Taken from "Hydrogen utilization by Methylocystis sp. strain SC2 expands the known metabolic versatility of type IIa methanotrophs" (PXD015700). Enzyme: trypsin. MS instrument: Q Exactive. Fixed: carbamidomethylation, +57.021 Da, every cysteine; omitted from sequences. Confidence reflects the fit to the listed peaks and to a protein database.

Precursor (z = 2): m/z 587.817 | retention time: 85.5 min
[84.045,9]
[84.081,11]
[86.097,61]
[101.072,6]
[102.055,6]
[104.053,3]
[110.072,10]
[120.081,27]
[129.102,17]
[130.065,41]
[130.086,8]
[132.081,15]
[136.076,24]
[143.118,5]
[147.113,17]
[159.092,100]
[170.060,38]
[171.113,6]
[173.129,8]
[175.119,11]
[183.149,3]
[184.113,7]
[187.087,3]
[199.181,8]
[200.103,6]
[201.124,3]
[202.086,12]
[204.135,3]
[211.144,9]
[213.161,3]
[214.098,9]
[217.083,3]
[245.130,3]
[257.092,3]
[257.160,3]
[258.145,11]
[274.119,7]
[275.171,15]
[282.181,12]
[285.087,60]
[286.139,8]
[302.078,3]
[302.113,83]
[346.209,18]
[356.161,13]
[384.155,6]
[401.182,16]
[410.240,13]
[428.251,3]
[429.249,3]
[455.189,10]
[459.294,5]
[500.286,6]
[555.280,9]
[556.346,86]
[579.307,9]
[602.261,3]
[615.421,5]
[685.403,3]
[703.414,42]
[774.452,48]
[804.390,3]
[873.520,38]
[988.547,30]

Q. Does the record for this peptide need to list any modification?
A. No modification to report.

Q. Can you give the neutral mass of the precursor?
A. Take the m/z, subtract 1.00728, multiply what remains by 2, and you get 1173.619 Da.

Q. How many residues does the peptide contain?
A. Length: 10 residues.

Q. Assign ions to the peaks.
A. 147.113 is y1 +K, 275.171 is y2 +Q, 346.209 is y3 +A, 459.294 is y4 +L, 556.346 is y5 +P, 703.414 is y6 +F, 774.452 is y7 +A, 873.520 is y8 +V, 988.547 is y9 +D, 302.113 is b2 +WD, 401.182 is b3 +V, 129.102 is y1-H2O, 130.086 is y1-NH3, 257.160 is y2-H2O, 258.145 is y2-NH3, 274.119 is a2, 579.307 is precursor-NH3++, 143.118 is int(VA-CO), 171.113 is int(VA), 183.149 is int(PL-CO), 200.103 is int(AQ), 211.144 is int(PL), 245.130 is int(FP), 282.181 is int(PLA), 286.139 is int(DVA), 410.240 is int(PLAQ), 429.249 is int(AFPL), 84.045 is Q-NH3 immonium, 84.081 is K-NH3 immonium, 86.097 is L/I immonium, 101.072 is Q immonium, 120.081 is F immonium, 159.092 is W immonium

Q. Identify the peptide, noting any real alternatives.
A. WDVAFPLAQK, 99%

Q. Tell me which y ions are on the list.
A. y1, y2, y3, y4, y5, y6, y7, y8 and y9.